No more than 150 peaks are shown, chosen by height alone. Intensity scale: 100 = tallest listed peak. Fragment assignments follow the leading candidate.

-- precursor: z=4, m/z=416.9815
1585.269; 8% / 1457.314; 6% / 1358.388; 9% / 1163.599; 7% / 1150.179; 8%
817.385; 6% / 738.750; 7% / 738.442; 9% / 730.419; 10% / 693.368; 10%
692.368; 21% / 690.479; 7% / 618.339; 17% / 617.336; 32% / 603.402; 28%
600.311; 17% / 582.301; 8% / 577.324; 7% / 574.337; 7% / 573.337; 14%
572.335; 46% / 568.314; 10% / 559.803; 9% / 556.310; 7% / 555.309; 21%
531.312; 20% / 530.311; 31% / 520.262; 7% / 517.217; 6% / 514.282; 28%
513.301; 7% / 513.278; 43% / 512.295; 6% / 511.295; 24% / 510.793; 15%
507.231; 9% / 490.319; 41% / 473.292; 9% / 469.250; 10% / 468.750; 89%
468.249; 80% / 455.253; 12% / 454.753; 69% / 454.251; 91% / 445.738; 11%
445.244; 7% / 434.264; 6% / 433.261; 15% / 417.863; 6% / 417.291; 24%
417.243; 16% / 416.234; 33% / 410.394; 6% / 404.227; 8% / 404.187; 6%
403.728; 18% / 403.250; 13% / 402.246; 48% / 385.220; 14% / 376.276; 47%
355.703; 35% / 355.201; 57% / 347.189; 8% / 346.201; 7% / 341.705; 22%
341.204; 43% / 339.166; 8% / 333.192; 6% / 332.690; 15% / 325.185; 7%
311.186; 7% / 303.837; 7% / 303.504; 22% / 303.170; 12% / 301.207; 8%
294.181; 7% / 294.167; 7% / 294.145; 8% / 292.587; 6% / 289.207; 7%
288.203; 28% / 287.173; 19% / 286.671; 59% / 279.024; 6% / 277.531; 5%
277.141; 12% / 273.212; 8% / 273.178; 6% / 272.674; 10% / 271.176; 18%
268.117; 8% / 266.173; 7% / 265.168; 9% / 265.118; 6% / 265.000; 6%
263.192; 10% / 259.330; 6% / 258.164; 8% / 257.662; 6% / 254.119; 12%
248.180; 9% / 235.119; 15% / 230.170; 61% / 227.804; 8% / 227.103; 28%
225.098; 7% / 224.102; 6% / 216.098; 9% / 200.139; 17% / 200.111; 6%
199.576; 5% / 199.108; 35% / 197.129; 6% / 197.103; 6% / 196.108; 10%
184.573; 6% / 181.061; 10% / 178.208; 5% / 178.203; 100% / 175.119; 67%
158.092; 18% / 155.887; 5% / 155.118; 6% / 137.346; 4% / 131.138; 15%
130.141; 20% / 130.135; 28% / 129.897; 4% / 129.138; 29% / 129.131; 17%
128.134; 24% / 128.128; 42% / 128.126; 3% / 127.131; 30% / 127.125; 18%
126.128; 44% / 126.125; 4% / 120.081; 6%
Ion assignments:
- tag reporter, 126.125
- tag reporter, 126.128
- tag reporter, 127.125
- tag reporter, 127.131
- tag reporter, 128.126
- tag reporter, 128.128
- tag reporter, 128.134
- tag reporter, 129.131
- tag reporter, 129.138
- tag reporter, 130.135
- tag reporter, 130.141
- tag reporter, 131.138
- y1-NH3, 158.092
- y1, 175.119
- intact tag, 230.170
- y2-NH3, 271.176
- a1, 273.212
- b3²⁺, 286.671
- b3²⁺ isotope, 287.173
- y2, 288.203
- y2 isotope, 289.207
- b1, 301.207
- b4²⁺, 355.201
- b4²⁺ isotope, 355.703
- y3-NH3, 385.220
- y3, 402.246
- y3 isotope, 403.250
- b5²⁺, 403.728
- b5²⁺ isotope, 404.227
- b6²⁺, 468.249
- b6²⁺ isotope, 468.750
- b6²⁺ 2nd isotope, 469.250
- y4-H2O, 512.295
- y4-NH3, 513.278
- y4-NH3 isotope, 514.282
- int RHPE, 520.262
- b3-NH3, 555.309
- b3-NH3 isotope, 556.310
- b3, 572.335
- b3 isotope, 573.337
- b3 2nd isotope, 574.337
- y5-NH3, 600.311
- y5, 617.336
- y5 isotope, 618.339
- b4-NH3, 692.368
- b4-NH3 isotope, 693.368
- y6, 730.419
Match: [TMT6plex]-ADRHPELSQNLR
Reliability: confident
Close rivals: nothing close
Precursor error: +0.7 ppm; Explained intensity: 49%; Bond coverage: 9 of 11; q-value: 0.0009; Taxon: Mus musculus; Neutral mass: 1663.897 Da; Order not fixed by the main ion series: D2-R3, S8-Q9

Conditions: Organism of origin: Mus musculus. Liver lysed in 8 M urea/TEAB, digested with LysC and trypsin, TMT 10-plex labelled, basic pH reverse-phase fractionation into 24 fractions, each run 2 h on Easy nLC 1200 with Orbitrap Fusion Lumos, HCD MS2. Protein cleavage by trypsin. MS2 spectra: HCD, acquired on Orbitrap Fusion Lumos.